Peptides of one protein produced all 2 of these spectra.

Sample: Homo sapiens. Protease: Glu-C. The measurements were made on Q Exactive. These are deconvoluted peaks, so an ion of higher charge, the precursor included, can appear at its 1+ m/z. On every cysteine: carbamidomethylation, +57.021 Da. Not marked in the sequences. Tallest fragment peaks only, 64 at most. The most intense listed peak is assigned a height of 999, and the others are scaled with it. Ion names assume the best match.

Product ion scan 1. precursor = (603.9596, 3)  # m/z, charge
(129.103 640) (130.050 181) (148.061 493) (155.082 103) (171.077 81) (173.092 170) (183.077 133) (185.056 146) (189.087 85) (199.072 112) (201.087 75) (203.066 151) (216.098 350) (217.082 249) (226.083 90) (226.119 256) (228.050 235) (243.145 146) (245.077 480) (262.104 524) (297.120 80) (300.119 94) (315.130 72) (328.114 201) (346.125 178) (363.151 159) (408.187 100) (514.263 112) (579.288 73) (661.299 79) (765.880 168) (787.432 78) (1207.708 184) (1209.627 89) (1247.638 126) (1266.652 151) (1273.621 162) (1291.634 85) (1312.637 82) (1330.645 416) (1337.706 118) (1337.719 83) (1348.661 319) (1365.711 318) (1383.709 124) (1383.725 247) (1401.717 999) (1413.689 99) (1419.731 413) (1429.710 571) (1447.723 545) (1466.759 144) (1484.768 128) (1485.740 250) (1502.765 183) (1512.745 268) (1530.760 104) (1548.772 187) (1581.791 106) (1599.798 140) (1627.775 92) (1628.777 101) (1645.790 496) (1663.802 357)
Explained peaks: y1 +E at 148.061; y2 +N at 262.104; y3 +T at 363.151; b2 +EA at 201.087; b3 +N at 315.130; b5 +KA at 514.263; b6 +M[Oxidation] at 661.299; b12 at 1291.634; b13 +G at 1348.661; b14 +V at 1447.723; b15 +T at 1548.772; y1-H2O at 130.050; y2-NH3 at 245.077; y3-NH3 at 346.125; y16-NH3 at 1663.802; b2-H2O at 183.077; b3-H2O at 297.120; b12-H2O at 1273.621; b13-H2O at 1330.645; b14-CH4SO at 1383.725; b14-H2O at 1429.710; b15-CH4SO at 1484.768; b15-H2O at 1530.760; b15-H2O++ at 765.880; b16-NH3 at 1645.790; a2 at 173.092; a14 at 1419.731; int TS-H2O at 171.077; int TS at 189.087; int SE-H2O at 199.072; int TN at 216.098; int SE at 217.082; int NK at 243.145
Suggested sequence: EANKAM[Oxidation]GKKTSEGVTNE
Match probability: 99%
Lower-ranked matches: none in contention

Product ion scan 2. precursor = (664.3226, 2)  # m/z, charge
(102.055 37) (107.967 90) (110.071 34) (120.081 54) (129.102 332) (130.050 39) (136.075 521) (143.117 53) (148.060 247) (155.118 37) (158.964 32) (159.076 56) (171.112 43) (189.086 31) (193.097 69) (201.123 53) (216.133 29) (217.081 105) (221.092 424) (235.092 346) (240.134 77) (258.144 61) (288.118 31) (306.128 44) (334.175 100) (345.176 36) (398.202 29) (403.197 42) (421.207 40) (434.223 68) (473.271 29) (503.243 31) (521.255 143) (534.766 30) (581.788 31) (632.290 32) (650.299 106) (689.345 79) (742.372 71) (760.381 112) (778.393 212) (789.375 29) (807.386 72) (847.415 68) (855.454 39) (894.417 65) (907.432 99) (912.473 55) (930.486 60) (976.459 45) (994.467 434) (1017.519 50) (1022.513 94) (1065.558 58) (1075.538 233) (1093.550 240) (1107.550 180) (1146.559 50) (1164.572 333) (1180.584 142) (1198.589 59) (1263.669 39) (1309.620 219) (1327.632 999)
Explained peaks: y1 +E at 148.060; y2 +S at 235.092; y3 +A at 306.128; y4 +K at 434.223; y5 +S at 521.255; y6 +E at 650.299; y7 +K at 778.393; y8 +E at 907.432; y9 +S at 994.467; y10 +L at 1107.550; y11 +G at 1164.572; b2 +YG at 221.092; b3 +L at 334.175; b4 +S at 421.207; b7 +EKE at 807.386; b8 +S at 894.417; b9 +K at 1022.513; b10 +A at 1093.550; b11 +S at 1180.584; y1-H2O at 130.050; y2-H2O at 217.081; y3-H2O at 288.118; y5-H2O at 503.243; y6-H2O at 632.290; y7-H2O at 760.381; y9-H2O at 976.459; y11-H2O at 1146.559; b4-H2O at 403.197; b7-H2O at 789.375; b10-H2O at 1075.538; b11-H2O++ at 581.788; a2 at 193.097; a10 at 1065.558; prec at 1327.632; int GL-CO at 143.117; int AS at 159.076; int GL at 171.112; int LS at 201.123; int SK at 216.133; int EK-H2O at 240.134; int EK at 258.144; int SEK at 345.176; int KESK at 473.271; E immonium at 102.055; Y immonium at 136.075
Suggested sequence: YGLSEKESKASE
Match probability: 99%
Lower-ranked matches: none in contention

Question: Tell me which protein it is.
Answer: Peptidyl-prolyl cis-trans isomerase FKBP5 (FKBP5, Q13451).

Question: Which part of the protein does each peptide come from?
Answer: YGLSEKESKASE (302-313), EANKAMGKKTSEGVTNE (424-440).

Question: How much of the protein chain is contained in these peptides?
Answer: The sequence coverage is 29 of 457 residues, equal to 6%.